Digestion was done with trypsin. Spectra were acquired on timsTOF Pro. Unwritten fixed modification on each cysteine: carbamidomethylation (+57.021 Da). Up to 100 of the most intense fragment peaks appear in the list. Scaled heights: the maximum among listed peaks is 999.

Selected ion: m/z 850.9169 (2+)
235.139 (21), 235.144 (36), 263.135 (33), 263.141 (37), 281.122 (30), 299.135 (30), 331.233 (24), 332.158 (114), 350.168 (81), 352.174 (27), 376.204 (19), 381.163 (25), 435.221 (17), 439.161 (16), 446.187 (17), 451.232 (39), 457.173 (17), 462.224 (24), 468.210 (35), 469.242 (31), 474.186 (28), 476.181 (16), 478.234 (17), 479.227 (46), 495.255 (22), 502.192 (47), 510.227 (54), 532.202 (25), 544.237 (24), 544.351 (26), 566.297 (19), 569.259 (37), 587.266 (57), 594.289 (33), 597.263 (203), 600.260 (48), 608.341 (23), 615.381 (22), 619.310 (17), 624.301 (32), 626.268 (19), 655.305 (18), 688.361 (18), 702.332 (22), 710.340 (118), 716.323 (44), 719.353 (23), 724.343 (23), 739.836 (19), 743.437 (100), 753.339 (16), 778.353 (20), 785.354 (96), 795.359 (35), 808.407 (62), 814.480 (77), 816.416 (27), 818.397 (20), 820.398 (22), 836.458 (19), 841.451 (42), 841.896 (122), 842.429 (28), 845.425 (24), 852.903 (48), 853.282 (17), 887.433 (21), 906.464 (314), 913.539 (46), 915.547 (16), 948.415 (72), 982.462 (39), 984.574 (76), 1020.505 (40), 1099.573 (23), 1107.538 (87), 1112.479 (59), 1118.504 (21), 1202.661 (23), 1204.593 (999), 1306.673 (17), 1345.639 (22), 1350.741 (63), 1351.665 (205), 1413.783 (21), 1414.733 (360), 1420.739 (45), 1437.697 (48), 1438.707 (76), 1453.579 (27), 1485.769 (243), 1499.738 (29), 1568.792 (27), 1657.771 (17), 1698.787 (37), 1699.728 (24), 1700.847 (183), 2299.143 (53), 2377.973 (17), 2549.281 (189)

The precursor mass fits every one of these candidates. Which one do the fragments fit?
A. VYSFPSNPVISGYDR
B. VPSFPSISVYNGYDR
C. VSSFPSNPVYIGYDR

The peptide is VYSFPSNPVISGYDR (A).

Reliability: 0.99
Annotation:
y4 510.227
y5 597.263
y6 710.340
y8 906.464
y9 1020.505
y10 1107.538
y11 1204.593
y12 1351.665
y13 1438.707
b2 263.141
b3 350.168
b5 594.289
b7 795.359
b3-H2O 332.158
b4-H2O 479.227
b7-NH3 778.353
a2 235.144
a5 566.297
parent-H2O²⁺ 841.896
int. PSN-H2O 281.122
int. PSN 299.135
int. PSNPV 495.255
int. PSNPVI 608.341